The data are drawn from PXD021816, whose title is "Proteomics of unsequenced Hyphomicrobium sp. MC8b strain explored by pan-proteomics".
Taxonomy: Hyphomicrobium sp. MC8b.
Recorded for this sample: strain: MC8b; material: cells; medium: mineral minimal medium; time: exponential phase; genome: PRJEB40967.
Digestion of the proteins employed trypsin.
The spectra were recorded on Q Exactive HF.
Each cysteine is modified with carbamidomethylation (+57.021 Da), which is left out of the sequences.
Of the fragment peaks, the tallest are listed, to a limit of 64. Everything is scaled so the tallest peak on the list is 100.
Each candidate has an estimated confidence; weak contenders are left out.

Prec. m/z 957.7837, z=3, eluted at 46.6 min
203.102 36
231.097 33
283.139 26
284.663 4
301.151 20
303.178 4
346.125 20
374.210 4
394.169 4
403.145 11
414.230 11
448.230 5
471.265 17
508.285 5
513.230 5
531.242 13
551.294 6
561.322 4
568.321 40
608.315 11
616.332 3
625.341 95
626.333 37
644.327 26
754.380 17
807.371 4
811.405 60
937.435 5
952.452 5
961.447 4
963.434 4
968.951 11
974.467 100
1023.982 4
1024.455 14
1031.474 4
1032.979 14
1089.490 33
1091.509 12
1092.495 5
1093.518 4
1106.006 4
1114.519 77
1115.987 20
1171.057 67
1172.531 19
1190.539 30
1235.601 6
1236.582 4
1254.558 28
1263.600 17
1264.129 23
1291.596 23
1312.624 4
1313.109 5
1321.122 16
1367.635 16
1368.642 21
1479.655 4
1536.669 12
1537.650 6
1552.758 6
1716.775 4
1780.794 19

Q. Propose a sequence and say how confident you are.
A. TEDGKIYQRPFGGMTTDYGEGPPAQR, probability 99%

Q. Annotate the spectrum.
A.
m/z 974.467: y9
m/z 625.341: y6
m/z 1114.519: y20^2+
m/z 1171.057: y21^2+
m/z 811.405: y8
m/z 568.321: y5
m/z 203.102: a2
m/z 231.097: b2
m/z 1089.490: y10
m/z 1190.539: y11
m/z 644.327: b6
m/z 1291.596: y12
m/z 301.151: int. DGK
m/z 346.125: b3
m/z 1172.531: y11-18
m/z 1780.794: y17
m/z 754.380: y7
m/z 471.265: y4
m/z 1263.600: y23^2+
m/z 1321.122: y24^2+
m/z 1032.979: y19^2+
m/z 1024.455: y19-17^2+
m/z 531.242: b5
m/z 1536.669: y15
m/z 608.315: y6-17
m/z 403.145: b4
m/z 968.951: y18^2+
m/z 551.294: y5-17
m/z 448.230: int. YQR
m/z 513.230: b5-18
m/z 1312.624: y24-17^2+
m/z 1106.006: y20-17^2+
m/z 303.178: y2
m/z 374.210: y3
m/z 284.663: y5^2+
m/z 1479.655: y14
m/z 1023.982: y19-18^2+
m/z 616.332: a6

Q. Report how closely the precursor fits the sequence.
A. Against the calculated m/z of 957.7837, the error is 0.0 ppm.

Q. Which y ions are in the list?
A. y2, y3, y4, y5, y6, y7, y8, y9, y10, y11, y12, y14, y15, y17, y18, y19, y20, y21, y23 and y24.

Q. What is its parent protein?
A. Succinate dehydrogenase flavoprotein subunit (SAMN04488557_3287, A0A1I7NSN5, Hyphomicrobium facile), residues 130 to 155.

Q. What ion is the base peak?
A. m/z 974.467 is due to y9, that is, the last 9 residues (YGEGPPAQR), charge 1+.